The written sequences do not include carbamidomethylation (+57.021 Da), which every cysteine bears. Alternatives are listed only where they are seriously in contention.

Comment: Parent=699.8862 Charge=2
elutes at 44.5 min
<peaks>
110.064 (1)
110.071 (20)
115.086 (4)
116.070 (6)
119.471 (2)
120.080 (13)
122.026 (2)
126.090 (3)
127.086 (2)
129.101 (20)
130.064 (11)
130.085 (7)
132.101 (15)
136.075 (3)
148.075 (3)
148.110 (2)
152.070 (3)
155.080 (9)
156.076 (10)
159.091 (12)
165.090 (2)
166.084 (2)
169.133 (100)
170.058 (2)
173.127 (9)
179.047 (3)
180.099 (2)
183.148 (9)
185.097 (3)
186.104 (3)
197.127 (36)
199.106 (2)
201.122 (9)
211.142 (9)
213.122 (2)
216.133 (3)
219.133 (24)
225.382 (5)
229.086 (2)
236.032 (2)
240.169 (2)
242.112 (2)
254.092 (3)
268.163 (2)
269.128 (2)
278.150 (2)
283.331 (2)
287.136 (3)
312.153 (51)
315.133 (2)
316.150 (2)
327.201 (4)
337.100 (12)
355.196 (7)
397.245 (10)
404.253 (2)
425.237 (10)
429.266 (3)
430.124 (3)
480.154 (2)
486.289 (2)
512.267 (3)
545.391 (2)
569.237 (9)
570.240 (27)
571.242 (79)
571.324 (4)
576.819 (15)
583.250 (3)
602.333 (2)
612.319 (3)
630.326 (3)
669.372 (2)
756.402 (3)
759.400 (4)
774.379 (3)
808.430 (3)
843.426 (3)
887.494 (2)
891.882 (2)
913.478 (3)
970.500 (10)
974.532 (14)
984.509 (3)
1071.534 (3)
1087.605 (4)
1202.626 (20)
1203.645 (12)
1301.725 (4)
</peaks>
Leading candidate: PVDLSKWSGPLSL - 0.99
Chemical formula: C65H103N15O19 | Theoretical neutral mass: 1397.7555 Da | From protein: Phosphatidylethanolamine-binding protein 1 (PEBP1, P30086)
What each peak is: 132.101 y1 | 219.133 y2 | 429.266 y4 | 486.289 y5 | 759.400 y7 | 887.494 y8 | 974.532 y9 | 1087.605 y10 | 1202.626 y11 | 1301.725 y12 | 197.127 b2 | 312.153 b3 | 425.237 b4 | 512.267 b5 | 913.478 b8 | 970.500 b9 | 201.122 y2-H2O | 808.430 b7-H2O | 169.133 a2 | 397.245 a4 | 127.086 internal GP-CO | 155.080 internal GP | 183.148 internal PL-CO | 211.142 internal PL | 216.133 internal SK | 242.112 internal SGP | 268.163 internal GPL | 316.150 internal DLS | 355.196 internal SGPL | 159.091 immonium W

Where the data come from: The sample under study is from Homo sapiens. Fragmented using HCD.